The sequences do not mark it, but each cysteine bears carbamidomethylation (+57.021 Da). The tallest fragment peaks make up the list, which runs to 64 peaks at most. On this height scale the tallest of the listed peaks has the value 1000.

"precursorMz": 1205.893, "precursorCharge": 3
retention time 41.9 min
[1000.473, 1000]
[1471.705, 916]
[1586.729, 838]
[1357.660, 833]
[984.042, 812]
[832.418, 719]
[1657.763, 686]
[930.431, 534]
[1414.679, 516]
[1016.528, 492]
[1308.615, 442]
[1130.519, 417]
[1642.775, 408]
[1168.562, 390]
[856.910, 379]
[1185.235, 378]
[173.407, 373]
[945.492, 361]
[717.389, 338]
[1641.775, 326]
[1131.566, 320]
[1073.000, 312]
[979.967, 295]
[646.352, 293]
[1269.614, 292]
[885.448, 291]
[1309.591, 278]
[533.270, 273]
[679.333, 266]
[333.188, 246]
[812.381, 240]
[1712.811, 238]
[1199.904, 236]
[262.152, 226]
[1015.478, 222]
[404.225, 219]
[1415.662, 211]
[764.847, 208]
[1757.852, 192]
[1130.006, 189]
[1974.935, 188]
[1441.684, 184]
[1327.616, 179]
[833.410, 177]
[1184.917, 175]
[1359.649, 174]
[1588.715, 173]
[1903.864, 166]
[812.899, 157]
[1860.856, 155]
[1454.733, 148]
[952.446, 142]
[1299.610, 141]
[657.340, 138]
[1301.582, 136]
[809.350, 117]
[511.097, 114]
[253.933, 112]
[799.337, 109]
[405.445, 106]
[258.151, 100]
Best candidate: SGNELRVEDPATGDSIAM(ox)VADGGPEDAIDALEAASR 0.99
Chemical formula: C147H239N43O61S | Backbone bonds with an ion: 25 of 35 | Protein match: Succinate-semialdehyde dehydrogenase [NADP(+)] GabD (gabD2, A0A0D8FTL2) | Observed mass: 3614.657 Da | Residues the ladder does not order: S1-R6, V7-E8, P10-A11, G13-D14, P24-E25, S35-R36
Fragment annotation:
[1000.473, 1000] [b9]
[1471.705, 916] [y15]
[1586.729, 838] [y16]
[1357.660, 833] [y13]
[984.042, 812] [n/a]
[832.418, 719] [y8]
[1657.763, 686] [y17]
[930.431, 534] [b18++]
[1414.679, 516] [y14]
[1016.528, 492] [y10]
[1308.615, 442] [y27++]
[1130.519, 417] [n/a]
[1642.775, 408] [b16 M+1]
[1168.562, 390] [b11]
[856.910, 379] [b17++]
[1185.235, 378] [n/a]
[173.407, 373] [n/a]
[945.492, 361] [y9]
[717.389, 338] [y7]
[1641.775, 326] [b16]
[1131.566, 320] [y11]
[1073.000, 312] [b21++]
[979.967, 295] [b19++]
[646.352, 293] [y6]
[1269.614, 292] [b12]
[885.448, 291] [b8]
[1309.591, 278] [b13-NH3]
[533.270, 273] [y5]
[679.333, 266] [y13++]
[333.188, 246] [y3]
[812.381, 240] [b16-H2O++]
[1712.811, 238] [b17]
[1199.904, 236] [prec-H2O+++]
[262.152, 226] [y2]
[1015.478, 222] [b20++]
[404.225, 219] [y4]
[1415.662, 211] [n/a]
[764.847, 208] [b15++]
[1757.852, 192] [n/a]
[1130.006, 189] [b23++]
[1974.935, 188] [y20]
[1441.684, 184] [b14]
[1327.616, 179] [n/a]
[833.410, 177] [n/a]
[1184.917, 175] [n/a]
[1359.649, 174] [n/a]
[1588.715, 173] [n/a]
[1903.864, 166] [y19]
[812.899, 157] [n/a]
[1860.856, 155] [n/a]
[1454.733, 148] [n/a]
[952.446, 142] [y19++]
[1299.610, 141] [y27-H2O++]
[657.340, 138] [b6]
[1301.582, 136] [n/a]
[809.350, 117] [n/a]
[511.097, 114] [n/a]
[253.933, 112] [n/a]
[799.337, 109] [n/a]
[405.445, 106] [n/a]
[258.151, 100] [n/a]

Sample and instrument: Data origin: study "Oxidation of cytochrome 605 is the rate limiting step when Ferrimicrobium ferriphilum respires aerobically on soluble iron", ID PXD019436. The sample comes from Ferrimicrobium acidiphilum DSM 19497. Conditions of this sample: strain: DSM 19497; material: cells. The sample was digested using trypsin. Note that the data were acquired on Orbitrap Fusion with HCD fragmentation.